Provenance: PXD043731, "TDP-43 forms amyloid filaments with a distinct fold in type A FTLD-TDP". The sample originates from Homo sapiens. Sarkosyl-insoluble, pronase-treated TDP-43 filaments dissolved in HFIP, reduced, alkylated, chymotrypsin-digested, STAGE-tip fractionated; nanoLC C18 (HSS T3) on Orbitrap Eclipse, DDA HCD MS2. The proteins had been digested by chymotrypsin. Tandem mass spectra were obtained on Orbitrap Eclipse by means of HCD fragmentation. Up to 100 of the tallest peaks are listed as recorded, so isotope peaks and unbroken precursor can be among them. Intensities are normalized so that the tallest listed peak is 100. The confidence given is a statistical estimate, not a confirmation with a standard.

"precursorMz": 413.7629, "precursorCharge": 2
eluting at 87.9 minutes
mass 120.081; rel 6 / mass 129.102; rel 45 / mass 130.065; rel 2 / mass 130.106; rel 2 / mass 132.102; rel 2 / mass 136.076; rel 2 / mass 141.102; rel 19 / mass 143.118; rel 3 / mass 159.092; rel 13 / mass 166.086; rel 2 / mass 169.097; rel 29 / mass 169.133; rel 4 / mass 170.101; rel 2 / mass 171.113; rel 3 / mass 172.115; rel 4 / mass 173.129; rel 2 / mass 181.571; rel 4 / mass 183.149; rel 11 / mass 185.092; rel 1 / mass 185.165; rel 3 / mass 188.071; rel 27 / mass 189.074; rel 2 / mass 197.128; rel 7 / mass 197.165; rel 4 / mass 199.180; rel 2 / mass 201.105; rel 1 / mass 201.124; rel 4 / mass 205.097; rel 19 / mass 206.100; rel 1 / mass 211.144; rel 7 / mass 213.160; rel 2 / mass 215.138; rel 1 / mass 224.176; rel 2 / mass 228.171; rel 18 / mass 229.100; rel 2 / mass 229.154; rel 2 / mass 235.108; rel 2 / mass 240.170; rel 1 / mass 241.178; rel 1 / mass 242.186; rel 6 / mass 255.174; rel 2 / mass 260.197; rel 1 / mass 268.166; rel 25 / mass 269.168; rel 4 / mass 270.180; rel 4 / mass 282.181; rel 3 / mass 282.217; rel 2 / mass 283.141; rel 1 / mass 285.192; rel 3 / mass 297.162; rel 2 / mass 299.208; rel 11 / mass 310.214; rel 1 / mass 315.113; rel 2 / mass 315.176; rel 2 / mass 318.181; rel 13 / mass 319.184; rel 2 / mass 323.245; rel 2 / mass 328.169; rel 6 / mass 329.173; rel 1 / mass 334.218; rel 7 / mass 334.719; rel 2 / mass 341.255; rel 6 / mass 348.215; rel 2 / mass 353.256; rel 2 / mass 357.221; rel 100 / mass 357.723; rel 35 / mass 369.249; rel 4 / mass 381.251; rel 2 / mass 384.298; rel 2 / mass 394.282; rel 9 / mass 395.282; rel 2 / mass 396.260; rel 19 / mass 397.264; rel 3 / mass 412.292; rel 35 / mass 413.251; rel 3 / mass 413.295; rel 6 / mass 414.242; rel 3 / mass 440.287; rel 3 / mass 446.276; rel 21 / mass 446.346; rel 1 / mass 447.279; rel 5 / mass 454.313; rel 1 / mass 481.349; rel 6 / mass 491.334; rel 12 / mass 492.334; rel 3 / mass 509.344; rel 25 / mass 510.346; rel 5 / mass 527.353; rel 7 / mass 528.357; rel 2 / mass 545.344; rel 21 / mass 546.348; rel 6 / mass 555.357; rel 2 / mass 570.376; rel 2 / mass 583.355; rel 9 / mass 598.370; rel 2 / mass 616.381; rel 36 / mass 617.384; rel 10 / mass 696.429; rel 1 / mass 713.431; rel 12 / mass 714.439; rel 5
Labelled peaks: int PA-28 at 141.102, int AV-28 at 143.118, immonium W at 159.092, int PA at 169.097, int PA 13C at 170.101, int AV at 171.113, a2 at 183.149, y1 at 205.097, y1 13C at 206.100, b2 at 211.144, int VK at 228.171, int KL at 242.186, b5^2+ at 255.174, int PAV at 268.166, int PAV 13C at 269.168, b3 at 282.181, int AVK at 299.208, y2 at 318.181, y2 13C at 319.184, int VKL at 341.255, a4 at 353.256, y6^2+ at 357.221, y6^2+ 13C at 357.723, b4 at 381.251, int PAVK at 396.260, int PAVK 13C at 397.264, int AVKL at 412.292, int AVKL 13C at 413.295, y3 at 446.276, y3 13C at 447.279, a5 at 481.349, b5-18 at 491.334, b5-18 13C at 492.334, b5 at 509.344, b5 13C at 510.346, y4 at 545.344, y4 13C at 546.348, y5 at 616.381, y5 13C at 617.384, y6 at 713.431, y6 13C at 714.439
Suggested sequence: LPAVKLW - 99%
Mods: none
Theoretical neutral mass: 825.5113 Da
Mass error: -0.0 ppm
Explained intensity: 71%
Organism: Homo sapiens
Precursor neutral mass: 825.511 Da
Residues the ladder does not order: none